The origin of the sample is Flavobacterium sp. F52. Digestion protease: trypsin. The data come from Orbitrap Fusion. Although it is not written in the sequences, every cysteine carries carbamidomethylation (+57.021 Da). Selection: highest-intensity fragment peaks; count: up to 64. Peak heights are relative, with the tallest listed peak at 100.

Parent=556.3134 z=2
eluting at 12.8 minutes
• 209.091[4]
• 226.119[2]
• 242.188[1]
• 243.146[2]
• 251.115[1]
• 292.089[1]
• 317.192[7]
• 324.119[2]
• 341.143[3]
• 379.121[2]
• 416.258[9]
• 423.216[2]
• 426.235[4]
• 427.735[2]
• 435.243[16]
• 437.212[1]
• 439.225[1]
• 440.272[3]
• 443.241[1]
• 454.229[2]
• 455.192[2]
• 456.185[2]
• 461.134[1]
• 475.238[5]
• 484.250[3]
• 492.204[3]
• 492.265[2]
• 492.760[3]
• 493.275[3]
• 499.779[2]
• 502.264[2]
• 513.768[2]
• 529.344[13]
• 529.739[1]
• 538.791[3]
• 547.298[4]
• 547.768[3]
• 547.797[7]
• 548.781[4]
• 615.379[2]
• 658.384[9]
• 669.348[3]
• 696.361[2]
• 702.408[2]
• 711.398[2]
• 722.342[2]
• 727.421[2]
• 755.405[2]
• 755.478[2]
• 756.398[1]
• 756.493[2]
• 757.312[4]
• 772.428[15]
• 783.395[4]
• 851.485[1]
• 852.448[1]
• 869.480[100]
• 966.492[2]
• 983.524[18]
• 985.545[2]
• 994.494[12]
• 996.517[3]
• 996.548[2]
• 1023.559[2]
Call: KNPNELVAAR
Reliability: 50%
Also possible: KNPNEIVAAR, 50%
Peaks accounted for (best match): 317.192 y(3), 416.258 y(4), 529.344 y(5), 658.384 y(6), 772.428 y(7), 869.480 y(8), 435.243 y(8)^2, 983.524 y(9), 492.265 y(9)^2, 243.146 b(2), 696.361 b(6), 755.405 y(7)-17, 852.448 y(8)-17, 426.235 y(8)-18^2, 966.492 y(9)-17, 226.119 b(2)-17, 437.212 b(4)-17, 547.797 precursor-17^2, 341.143 int(PNE), 454.229 int(PNEL)